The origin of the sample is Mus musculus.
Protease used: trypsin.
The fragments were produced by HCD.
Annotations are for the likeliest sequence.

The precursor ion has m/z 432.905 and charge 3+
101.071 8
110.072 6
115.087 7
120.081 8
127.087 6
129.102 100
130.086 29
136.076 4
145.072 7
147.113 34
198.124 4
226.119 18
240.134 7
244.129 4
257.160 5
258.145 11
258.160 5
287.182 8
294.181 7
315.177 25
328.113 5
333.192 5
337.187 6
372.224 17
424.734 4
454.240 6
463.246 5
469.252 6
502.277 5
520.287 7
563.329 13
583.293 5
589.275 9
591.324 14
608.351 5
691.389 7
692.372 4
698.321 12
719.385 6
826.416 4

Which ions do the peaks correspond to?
{"129.102": "y1-H2O+", "147.113": "y1+", "130.086": "y1-NH3+", "315.177": "b3+", "226.119": "int APG", "372.224": "y3+", "698.321": "b8+", "258.145": "y2-NH3+", "101.071": "imm. Q", "287.182": "a3+", "454.240": "b10-H2O++", "469.252": "b5+", "257.160": "y2-H2O+", "463.246": "b10++", "583.293": "b7+", "826.416": "b9+"}

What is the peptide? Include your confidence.
RSAPGGGN(+0.98)KVPQK [0.99]

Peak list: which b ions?
b3, b5, b7, b8, b9 and b10.